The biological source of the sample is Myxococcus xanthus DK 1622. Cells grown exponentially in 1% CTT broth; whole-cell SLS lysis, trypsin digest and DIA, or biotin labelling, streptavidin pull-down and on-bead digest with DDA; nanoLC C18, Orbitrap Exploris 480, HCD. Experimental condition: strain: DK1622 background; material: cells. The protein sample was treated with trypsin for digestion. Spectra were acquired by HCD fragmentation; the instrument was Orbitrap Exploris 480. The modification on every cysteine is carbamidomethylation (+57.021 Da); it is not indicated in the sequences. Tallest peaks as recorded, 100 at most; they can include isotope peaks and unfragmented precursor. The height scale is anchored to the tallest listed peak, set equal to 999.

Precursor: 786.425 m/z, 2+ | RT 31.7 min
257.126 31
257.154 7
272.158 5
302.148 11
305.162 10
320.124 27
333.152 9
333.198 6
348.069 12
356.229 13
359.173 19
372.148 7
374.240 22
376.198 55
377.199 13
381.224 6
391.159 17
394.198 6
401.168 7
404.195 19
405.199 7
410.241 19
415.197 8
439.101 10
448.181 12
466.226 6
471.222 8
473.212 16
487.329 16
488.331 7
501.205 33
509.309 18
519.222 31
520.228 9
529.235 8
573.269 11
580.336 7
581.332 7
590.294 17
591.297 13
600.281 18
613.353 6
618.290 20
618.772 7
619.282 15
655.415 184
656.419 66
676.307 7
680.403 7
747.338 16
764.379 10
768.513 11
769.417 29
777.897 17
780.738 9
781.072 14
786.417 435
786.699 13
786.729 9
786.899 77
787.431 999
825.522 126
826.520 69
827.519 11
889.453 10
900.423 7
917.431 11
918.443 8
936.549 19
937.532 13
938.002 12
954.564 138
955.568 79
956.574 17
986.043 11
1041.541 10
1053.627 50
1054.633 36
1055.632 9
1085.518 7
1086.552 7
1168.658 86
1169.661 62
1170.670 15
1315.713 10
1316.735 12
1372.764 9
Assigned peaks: b4 257.126 | int(GFD) 320.124 | y3-H2O 356.229 | y3 374.240 | a5 376.198 | a5 isotope 377.199 | int(AGFD) 391.159 | int(DVEG) 401.168 | b5 404.195 | b5 isotope 405.199 | int(PALQ) 410.241 | y4 487.329 | y4 isotope 488.331 | b6-H2O 501.205 | int(PALQV) 509.309 | b6 519.222 | b6 isotope 520.228 | a7 590.294 | a7 isotope 591.297 | b7-H2O 600.281 | b7 618.290 | y6 655.415 | y6 isotope 656.419 | b8 747.338 | y7 768.513 | precursor-NH3++ 777.897 | y8 825.522 | y8 isotope 826.520 | y8 2nd isotope 827.519 | b10 917.431 | y9-H2O 936.549 | y9-NH3 937.532 | y9 954.564 | y9 isotope 955.568 | y9 2nd isotope 956.574 | y10 1053.627 | y10 isotope 1054.633 | y10 2nd isotope 1055.632 | b12 1085.518 | y11 1168.658 | y11 isotope 1169.661 | y11 2nd isotope 1170.670 | y12 1315.713 | y13 1372.764
Call: AGAGFDVEGLPALQVK
How sure: 0.99
Formula: C71H114N18O22
Monoisotopic mass: 1570.8355 Da
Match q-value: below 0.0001
Source protein: Adenylate cyclase (MXAN_3956, Q1D5D7)
Position in protein: 536-551
Measured neutral mass: 1570.835 Da